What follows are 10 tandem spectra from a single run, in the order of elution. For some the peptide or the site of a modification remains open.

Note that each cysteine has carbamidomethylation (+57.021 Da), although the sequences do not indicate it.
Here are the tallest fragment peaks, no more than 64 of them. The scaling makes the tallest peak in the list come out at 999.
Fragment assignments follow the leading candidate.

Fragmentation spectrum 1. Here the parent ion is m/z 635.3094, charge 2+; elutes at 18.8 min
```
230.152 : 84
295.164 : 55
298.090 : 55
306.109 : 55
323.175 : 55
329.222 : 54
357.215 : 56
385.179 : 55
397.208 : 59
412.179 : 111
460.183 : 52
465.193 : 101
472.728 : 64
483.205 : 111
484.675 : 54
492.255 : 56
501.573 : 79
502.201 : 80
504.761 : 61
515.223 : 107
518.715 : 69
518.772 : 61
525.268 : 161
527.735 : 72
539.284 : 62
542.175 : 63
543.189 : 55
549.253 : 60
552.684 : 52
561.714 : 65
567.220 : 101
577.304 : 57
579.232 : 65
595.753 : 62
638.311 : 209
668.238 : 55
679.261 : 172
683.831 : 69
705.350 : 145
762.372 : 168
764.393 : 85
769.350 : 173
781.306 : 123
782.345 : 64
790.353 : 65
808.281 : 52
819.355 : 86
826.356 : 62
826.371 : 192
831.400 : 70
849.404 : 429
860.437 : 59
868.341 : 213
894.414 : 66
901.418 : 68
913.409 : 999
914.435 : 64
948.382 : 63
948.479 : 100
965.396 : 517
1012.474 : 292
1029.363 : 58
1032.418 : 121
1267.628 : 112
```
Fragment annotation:
  525.268 y4
  769.350 y6 +PM[+15.9949]
  385.179 y6²⁺
  826.371 y7 +G
  913.409 y8 +S
  1012.474 y9 +V
  357.215 b4
  705.350 y6-CH4SO
  762.372 y7-CH4SO
  849.404 y8-CH4SO
  948.479 y9-CH4SO
  230.152 a3
  460.183 internal-PM[+15.9949]SQ
Candidate: TGVVSGPM[+15.9949]SQYK 90%

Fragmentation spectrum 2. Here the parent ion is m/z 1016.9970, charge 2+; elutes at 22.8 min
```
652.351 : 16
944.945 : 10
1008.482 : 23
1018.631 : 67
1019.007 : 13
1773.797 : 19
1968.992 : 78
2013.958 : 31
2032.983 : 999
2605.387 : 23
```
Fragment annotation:
  1773.797 b16
  1008.482 prec-NH3²⁺
  2032.983 prec
Candidate: LSTHHNLGM[+15.9949]ESDHLNALK 60%; or another sequence or form 40%

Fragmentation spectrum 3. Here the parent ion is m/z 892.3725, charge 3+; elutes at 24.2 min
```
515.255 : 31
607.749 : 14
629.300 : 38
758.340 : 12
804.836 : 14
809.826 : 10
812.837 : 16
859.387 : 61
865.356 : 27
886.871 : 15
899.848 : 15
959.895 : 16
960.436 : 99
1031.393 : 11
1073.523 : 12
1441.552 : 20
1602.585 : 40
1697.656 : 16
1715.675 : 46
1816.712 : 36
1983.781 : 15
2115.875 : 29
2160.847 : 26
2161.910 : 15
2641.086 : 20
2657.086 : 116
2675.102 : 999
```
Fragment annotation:
  515.255 y4
  629.300 y5 +N
  758.340 y6 +E
  859.387 y7 +T
  960.436 y8 +T
  1073.523 y9 +L
  2115.875 y18
  1602.585 b14
  1715.675 b15 +L
  1816.712 b16 +T
  2160.847 b19 +TEN
  1697.656 b15-H2O
  899.848 b16-H2O²⁺
  2675.102 prec
Candidate: NSDKDLHGDACDNCLTTENPDQR 90%

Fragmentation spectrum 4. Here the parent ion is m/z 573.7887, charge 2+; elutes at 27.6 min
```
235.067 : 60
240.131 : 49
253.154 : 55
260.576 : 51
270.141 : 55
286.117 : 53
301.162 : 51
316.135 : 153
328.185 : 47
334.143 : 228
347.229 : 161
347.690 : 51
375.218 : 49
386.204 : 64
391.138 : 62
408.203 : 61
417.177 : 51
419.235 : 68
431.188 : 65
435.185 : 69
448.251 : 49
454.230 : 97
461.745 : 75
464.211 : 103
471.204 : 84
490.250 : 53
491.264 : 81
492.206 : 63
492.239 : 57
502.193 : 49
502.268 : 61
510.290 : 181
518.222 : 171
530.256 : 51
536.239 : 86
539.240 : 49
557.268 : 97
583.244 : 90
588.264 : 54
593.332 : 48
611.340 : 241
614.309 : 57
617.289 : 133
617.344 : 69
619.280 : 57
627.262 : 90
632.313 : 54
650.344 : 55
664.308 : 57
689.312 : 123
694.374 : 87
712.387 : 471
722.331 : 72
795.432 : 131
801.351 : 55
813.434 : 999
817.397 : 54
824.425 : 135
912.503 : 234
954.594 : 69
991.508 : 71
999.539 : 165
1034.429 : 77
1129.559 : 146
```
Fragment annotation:
  347.229 y3 +SLK
  510.290 y4 +Y
  611.340 y5 +T
  712.387 y6 +T
  813.434 y7 +T
  912.503 y8 +V
  999.539 y9 +S
  334.143 b3 +M[+15.9949]SV
  536.239 b5 +TT
  593.332 y5-H2O
  694.374 y6-H2O
  347.690 y6-H2O²⁺
  795.432 y7-H2O
  491.264 y9-H2O²⁺
  316.135 b3-H2O
  417.177 b4-H2O
  518.222 b5-H2O
  619.280 b6-H2O
Candidate: M[+15.9949]SVTTTYSLK 99%

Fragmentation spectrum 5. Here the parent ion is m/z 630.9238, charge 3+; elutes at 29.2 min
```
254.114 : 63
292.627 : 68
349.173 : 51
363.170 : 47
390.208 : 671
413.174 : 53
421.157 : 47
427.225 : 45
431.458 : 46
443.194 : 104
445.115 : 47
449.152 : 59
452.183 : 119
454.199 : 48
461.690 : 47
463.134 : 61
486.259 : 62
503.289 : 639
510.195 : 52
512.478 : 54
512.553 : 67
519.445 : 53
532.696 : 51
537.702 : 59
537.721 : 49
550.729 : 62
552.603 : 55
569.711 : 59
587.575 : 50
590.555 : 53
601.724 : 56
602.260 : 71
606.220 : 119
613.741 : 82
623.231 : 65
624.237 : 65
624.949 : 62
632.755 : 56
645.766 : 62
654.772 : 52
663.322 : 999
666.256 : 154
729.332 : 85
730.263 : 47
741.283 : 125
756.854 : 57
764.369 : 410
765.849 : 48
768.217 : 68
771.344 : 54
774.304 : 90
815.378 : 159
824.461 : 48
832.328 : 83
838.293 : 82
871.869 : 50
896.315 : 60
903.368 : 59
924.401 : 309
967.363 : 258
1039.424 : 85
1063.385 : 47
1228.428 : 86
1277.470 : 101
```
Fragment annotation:
  390.208 y4
  503.289 y5 +I
  663.322 y6 +C
  764.369 y7 +T
  924.401 y8 +C
  1039.424 y9 +D
  666.256 b6
  967.363 b8 +WD
  1228.428 b10 +CT
  602.260 b6-CH4SO
  903.368 b8-CH4SO
Candidate: AKDGM[+15.9949]M[+15.9949]WDCTCIGSAR 90%

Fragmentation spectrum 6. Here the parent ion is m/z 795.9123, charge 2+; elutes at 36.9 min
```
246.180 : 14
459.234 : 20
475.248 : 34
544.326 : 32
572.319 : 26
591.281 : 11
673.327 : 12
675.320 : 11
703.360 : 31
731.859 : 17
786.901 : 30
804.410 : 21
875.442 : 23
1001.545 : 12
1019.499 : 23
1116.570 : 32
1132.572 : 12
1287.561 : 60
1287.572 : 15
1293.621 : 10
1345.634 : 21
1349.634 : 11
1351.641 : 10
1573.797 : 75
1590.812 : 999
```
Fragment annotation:
  246.180 y2 +VK
  475.248 y5 +GGD
  703.360 y7 +LD
  804.410 y8 +T
  875.442 y9 +A
  1019.499 y11 +GS
  1132.572 y12 +I
  1349.634 y14 +GC
  675.320 y14²⁺
  731.859 y15²⁺ +L
  459.234 b4
  572.319 b5 +I
  1001.545 b10
  1116.570 b11 +D
  1345.634 b14 +GGD
  673.327 b14²⁺
  544.326 a5
  786.901 prec-H2O²⁺
  1590.812 prec
Candidate: KLGCIGSATLDGGDVK 99%

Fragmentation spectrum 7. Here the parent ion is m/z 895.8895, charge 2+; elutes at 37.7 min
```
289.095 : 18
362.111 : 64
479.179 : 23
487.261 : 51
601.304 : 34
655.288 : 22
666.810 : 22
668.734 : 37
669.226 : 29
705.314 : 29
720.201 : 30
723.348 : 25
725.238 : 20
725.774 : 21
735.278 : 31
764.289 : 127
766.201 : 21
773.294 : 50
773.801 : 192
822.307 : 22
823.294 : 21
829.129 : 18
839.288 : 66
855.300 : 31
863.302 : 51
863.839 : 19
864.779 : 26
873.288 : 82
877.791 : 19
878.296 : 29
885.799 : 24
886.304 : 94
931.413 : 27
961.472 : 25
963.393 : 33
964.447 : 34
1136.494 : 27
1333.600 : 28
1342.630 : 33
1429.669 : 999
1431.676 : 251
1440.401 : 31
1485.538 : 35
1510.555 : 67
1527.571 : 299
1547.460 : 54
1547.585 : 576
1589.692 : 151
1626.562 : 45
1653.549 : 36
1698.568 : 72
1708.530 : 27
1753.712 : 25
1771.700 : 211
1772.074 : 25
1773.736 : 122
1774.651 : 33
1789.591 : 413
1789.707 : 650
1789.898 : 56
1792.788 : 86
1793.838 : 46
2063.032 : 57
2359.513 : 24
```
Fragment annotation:
  487.261 y4
  601.304 y5 +N
  964.447 y8 +SFE
  1136.494 y10 +GD
  666.810 y12²⁺ +PV
  1429.669 y13 +P
  1589.692 y14 +C
  362.111 b3 +NSC
  655.288 b6 +PPV
  479.179 internal-DSFE
Candidate: NSCPPVGDSFENPTNR 90%

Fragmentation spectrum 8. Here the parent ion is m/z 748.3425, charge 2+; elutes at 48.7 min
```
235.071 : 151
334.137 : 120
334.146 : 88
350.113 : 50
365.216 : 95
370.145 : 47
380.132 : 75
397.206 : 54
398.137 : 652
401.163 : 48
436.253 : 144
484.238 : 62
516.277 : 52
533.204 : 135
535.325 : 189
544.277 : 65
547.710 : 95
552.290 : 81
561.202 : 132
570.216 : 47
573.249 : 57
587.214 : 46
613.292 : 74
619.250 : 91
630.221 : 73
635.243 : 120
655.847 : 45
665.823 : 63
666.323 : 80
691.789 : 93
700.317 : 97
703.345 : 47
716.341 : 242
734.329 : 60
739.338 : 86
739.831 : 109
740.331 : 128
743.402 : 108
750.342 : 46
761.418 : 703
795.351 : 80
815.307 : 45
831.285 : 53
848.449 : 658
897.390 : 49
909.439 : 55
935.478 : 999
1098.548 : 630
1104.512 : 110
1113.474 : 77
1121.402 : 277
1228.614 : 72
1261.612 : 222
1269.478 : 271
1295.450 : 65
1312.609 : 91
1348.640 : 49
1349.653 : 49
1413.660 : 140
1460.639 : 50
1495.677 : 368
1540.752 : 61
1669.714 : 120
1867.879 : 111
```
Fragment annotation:
  365.216 y3 +FAK
  436.253 y4 +A
  535.325 y5 +V
  761.418 y7 +PE
  848.449 y8 +S
  935.478 y9 +S
  1098.548 y10 +Y
  1261.612 y11 +Y
  1348.640 y12 +S
  235.071 b2 +M[+15.9949]S
  398.137 b3 +Y
  561.202 b4 +Y
  743.402 y7-H2O
  665.823 y12-H2O²⁺
  666.323 y12-NH3²⁺
  334.137 b3-CH4SO
  380.132 b3-H2O
  630.221 b5-H2O
  1113.474 b10-H2O
  370.145 a3
  533.204 a4
  716.341 prec-CH4SO²⁺
  739.338 prec-H2O²⁺
  739.831 prec-NH3²⁺
  1495.677 prec
  397.206 internal-PEVA
  401.163 internal-SSPE
  544.277 internal-PEVAF
  740.331 prec-NH3²⁺ M+1
  1349.653 y12 M+1
Candidate: M[+15.9949]SYYSSPEVAFAK 99%

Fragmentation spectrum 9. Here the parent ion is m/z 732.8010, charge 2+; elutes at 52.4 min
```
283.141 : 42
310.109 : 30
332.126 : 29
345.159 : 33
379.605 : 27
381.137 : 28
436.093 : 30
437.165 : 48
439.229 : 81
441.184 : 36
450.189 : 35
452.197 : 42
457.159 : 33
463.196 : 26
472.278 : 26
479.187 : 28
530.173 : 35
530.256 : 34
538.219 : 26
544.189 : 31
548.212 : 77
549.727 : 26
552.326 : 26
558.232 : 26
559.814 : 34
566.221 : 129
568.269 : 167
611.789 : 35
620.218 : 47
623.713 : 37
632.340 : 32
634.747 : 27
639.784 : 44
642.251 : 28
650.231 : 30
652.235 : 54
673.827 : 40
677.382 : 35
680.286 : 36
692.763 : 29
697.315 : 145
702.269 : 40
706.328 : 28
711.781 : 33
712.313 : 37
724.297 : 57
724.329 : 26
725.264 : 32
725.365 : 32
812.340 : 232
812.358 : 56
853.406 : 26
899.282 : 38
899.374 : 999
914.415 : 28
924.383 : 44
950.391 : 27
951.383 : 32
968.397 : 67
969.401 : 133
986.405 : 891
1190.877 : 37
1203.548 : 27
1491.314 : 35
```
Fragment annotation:
  439.229 y3 +TYR
  568.269 y4 +E
  697.315 y5 +E
  812.340 y6 +D
  899.374 y7 +S
  450.189 y7²⁺
  986.405 y8 +S
  332.126 b3 +[-17.0265]-QGY
  479.187 b4 +F
  566.221 b5 +S
  680.286 y5-NH3
  441.184 y7-H2O²⁺
  968.397 y8-H2O
  558.232 y9-H2O²⁺
  548.212 b5-H2O
  437.165 internal-FSSD
Candidate: [-17.0265]-QGYFSSDEETYR 99%

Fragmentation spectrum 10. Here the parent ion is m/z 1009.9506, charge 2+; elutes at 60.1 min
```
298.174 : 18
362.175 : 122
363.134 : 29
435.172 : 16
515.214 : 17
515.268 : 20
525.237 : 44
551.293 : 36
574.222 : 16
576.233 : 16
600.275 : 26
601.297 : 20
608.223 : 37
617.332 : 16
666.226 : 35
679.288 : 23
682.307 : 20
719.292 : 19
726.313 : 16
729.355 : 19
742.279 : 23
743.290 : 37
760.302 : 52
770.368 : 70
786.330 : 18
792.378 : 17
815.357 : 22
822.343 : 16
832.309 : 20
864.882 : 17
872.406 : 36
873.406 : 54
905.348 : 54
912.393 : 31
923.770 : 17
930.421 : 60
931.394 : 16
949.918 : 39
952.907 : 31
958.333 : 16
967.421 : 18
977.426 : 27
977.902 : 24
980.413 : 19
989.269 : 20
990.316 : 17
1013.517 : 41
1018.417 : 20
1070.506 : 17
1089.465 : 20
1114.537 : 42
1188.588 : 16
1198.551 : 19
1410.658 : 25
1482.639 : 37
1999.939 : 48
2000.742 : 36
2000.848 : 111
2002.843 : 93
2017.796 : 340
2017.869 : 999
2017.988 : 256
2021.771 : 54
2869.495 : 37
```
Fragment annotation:
  362.175 y3 +PVM[+15.9949]
  525.237 y4 +Y
  742.279 y6 +GC
  905.348 y7 +Y
  1089.465 y9 +AL
  952.907 y16²⁺
  600.275 b5
  760.302 b6 +C
  930.421 b8 +GI
  1114.537 b10 +AL
  298.174 y3-CH4SO
  743.290 b6-NH3
  912.393 b8-H2O
Candidate: NKDNQCGIALYGCYPVM[+15.9949] 90%

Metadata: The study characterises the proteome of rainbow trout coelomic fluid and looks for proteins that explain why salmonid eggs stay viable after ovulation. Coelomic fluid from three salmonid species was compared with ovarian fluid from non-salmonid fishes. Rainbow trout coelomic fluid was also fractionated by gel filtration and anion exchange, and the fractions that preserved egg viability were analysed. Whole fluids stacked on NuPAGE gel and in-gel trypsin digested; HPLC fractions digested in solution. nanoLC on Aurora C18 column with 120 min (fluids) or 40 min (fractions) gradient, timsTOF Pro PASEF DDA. The protease here was trypsin. What were the spectra measured on? timsTOF Pro.